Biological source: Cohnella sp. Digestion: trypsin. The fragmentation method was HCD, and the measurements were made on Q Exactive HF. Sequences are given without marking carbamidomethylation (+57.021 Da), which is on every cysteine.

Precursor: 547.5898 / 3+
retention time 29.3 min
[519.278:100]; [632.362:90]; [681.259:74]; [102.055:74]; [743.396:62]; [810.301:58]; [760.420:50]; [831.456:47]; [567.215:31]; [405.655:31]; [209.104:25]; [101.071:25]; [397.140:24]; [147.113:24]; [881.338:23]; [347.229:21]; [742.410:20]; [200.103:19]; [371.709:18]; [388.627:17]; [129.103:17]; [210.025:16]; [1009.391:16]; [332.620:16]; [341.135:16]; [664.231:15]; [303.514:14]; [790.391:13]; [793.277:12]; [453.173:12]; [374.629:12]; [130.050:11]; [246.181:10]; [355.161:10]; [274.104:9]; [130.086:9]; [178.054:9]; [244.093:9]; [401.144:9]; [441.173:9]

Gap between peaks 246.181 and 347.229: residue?
Measured gap 101.048 versus residue mass 101.048: a match to threonine (T).

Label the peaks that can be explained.
147.11 [y1], 246.18 [y2], 347.23 [y3], 519.28 [y5], 632.36 [y6], 760.42 [y7], 831.46 [y8], 209.10 [b2], 453.17 [b4], 567.22 [b5], 681.26 [b6], 341.14 [b6++], 810.30 [b7], 405.66 [b7++], 881.34 [b8], 441.17 [b8++], 1009.39 [b9], 129.10 [y1-H2O], 130.09 [y1-NH3], 742.41 [y7-H2O], 743.40 [y7-NH3], 371.71 [y7-H2O++], 664.23 [b6-NH3], 332.62 [b6-NH3++], 793.28 [b7-NH3], 397.14 [b7-NH3++], 200.10 [internal-AQ], 244.09 [internal-EN], 274.10 [internal-GDT], 101.07 [immonium Q], 102.06 [immonium E]

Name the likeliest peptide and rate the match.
{"AHDENNEAQIGDTVK": "99%"}